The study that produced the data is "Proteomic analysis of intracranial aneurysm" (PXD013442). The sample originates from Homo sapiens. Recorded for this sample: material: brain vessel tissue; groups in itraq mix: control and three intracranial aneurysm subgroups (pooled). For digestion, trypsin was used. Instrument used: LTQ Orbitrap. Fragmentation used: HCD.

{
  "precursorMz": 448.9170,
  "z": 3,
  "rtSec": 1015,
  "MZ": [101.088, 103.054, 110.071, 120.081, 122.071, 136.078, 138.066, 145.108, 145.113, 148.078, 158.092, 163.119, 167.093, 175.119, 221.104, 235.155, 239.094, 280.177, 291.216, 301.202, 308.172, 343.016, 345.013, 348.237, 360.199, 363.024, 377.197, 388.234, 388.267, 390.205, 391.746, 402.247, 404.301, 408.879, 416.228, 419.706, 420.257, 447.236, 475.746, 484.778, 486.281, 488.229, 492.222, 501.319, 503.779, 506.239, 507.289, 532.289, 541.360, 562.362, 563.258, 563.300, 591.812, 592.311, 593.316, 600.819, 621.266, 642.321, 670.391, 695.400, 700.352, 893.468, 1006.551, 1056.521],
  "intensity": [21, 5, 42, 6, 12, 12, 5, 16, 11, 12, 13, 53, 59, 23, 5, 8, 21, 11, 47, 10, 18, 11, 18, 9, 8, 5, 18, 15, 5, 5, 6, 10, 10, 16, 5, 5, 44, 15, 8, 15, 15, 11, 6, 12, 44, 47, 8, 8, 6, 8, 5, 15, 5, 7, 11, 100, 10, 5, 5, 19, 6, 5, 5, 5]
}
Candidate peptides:
#1 (itraq4)-H(cam)LK(itraq4)DEMAR (90%)
Modifications: an iTRAQ 4-plex tag on the N-terminus, carbamidomethylation on H1 and an iTRAQ 4-plex tag on K3
Error: +5.1 ppm
Share of listed intensity explained: 30%
Protein: Desmin (DES, P17661)
Protein positions: 376-383
Protein's organism: Homo sapiens
Neutral mass: 1343.729 Da
Ions assigned:
y1	175.119
y3	377.197
y4	506.239
y5	621.266
y6	893.468
y6 2+	447.236
y7	1006.551
y7 2+	503.779
b4 2+	420.257
b5 2+	484.778
y1-NH3	158.092
y4-H2O	488.229
internal LK(itraq4)D	501.319
Imm-H	110.071